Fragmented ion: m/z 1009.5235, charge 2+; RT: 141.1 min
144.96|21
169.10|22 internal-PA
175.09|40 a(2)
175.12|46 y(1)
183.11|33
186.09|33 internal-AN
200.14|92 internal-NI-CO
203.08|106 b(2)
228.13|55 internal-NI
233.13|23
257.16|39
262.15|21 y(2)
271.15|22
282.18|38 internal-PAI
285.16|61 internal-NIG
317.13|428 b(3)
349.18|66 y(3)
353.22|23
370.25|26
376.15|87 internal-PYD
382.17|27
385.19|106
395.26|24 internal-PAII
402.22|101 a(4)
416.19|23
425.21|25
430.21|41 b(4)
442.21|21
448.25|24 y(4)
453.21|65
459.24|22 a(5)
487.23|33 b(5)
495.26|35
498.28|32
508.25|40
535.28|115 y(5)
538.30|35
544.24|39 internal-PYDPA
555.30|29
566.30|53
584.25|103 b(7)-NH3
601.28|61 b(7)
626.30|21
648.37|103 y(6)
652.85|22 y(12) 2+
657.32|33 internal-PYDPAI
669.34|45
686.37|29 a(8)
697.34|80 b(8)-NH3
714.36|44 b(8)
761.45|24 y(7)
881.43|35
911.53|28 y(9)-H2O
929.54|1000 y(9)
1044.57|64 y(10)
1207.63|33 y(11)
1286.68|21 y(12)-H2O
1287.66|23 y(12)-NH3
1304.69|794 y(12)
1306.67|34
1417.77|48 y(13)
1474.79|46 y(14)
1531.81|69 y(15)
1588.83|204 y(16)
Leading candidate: MANIGGGLPYDPAIISVSSR
Reliability: near certain
Modified residues: none
Formula: C88H144N24O28S
Matched intensity: 84%
Cleavages seen: 17 of 19
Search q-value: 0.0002

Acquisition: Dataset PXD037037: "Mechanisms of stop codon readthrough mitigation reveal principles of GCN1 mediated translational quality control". The study's record names Caenorhabditis elegans and Homo sapiens. Digestion: trypsin. Fragmentation: HCD; instrument: Q Exactive HF.